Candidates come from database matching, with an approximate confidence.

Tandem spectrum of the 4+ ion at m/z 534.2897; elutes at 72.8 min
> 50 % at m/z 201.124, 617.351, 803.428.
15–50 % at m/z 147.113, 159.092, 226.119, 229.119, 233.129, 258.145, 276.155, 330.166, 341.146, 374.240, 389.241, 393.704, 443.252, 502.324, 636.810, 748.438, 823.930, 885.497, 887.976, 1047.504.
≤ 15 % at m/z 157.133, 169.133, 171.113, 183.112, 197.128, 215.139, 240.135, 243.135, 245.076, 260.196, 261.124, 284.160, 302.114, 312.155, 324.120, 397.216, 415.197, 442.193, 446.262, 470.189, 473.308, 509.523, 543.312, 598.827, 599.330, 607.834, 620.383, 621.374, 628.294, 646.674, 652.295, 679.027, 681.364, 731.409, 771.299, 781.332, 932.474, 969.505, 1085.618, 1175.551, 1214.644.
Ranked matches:
* VPYKGDLFESIHQFVGGLK (confidence 99%)
Calculated monoisotopic mass: 2133.1259 Da
Precursor error: +1.8 ppm
Intensity explained: 29%
Bonds covered: 14 of 18
Neutral mass: 2133.130 Da
Order not shown by the fragments: G5-L7, S10-I11
Ions assigned:
147.113  y1
169.133  a2
197.128  b2
260.196  y2
374.240  y4
443.252  y8(2+)
473.308  y5
509.523  y18(4+)
543.312  y10(2+)
598.827  y11-H2O(2+)
599.330  y11-H2O(2+) M+1
607.834  y11(2+)
620.383  y6
646.674  y17(3+)
679.027  y18(3+)
681.364  y12(2+)
731.409  y7-NH3
748.438  y7
823.930  y15(2+)
885.497  y8
887.976  y16(2+)
969.505  y17(2+)
1085.618  y10
1214.644  y11
Probably mixed in: DLTPQDEWDLLEK [z=3] - b2 229.119, y2 276.155, b3 330.166, y3 389.241, y4 502.324, y5 617.351, y6 803.428, y7 932.474, y8 1047.504, y9 1175.551

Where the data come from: The sample material stems from Maribacter sp. MAR_2009_72. Recorded for this sample: strain: MAR_2009_72 (DSM 29384); material: cells; medium: HaHa_100V with 0.3 g/L casamino acids; treatment: galactose; dose: 2 g/L; time: harvest at OD600 0.25. Proteins were proteolysed with trypsin. Instrument and fragmentation method: Q Exactive HF, HCD.